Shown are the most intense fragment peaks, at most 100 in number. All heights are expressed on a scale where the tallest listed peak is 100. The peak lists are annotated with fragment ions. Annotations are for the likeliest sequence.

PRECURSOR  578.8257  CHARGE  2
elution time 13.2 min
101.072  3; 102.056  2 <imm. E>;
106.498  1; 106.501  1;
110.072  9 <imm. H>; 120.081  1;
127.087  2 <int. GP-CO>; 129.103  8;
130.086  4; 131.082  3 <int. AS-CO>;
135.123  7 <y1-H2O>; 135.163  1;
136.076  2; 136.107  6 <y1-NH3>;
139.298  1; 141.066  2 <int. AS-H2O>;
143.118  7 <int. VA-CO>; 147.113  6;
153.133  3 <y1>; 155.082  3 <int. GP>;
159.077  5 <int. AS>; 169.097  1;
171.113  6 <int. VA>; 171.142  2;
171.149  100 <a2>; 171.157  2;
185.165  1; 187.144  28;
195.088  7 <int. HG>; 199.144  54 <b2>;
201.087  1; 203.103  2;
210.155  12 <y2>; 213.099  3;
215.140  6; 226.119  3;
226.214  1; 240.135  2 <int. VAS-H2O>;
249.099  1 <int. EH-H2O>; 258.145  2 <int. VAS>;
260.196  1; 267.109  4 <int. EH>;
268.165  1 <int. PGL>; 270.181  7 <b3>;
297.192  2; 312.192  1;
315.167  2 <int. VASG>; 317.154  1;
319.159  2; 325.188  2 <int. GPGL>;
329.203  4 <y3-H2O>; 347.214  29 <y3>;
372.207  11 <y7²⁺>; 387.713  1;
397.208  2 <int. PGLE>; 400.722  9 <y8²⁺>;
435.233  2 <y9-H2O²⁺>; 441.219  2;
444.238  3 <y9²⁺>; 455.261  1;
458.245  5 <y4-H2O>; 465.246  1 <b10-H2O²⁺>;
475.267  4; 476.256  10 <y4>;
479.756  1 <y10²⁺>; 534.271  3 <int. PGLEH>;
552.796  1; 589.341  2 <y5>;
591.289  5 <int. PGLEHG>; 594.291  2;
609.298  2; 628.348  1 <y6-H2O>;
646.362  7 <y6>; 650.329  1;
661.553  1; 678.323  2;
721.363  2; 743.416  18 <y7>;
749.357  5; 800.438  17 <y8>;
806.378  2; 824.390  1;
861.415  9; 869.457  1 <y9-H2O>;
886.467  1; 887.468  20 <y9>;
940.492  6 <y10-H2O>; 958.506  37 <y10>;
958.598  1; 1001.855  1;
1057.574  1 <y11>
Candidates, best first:
1) VVASGPGLEHGK(+6.02) (confidence 99%)
Formula: C44[13C]6H83N15O16
Monoisotopic mass: 1155.6344 Da
Precursor mass error: +2.2 ppm
Organism: Mus musculus

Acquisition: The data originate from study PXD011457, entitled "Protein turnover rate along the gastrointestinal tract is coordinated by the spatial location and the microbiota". Sample from Mus musculus. Experimental condition: treatment: germ-free. enzyme=trypsin. Fragmentation mode: HCD.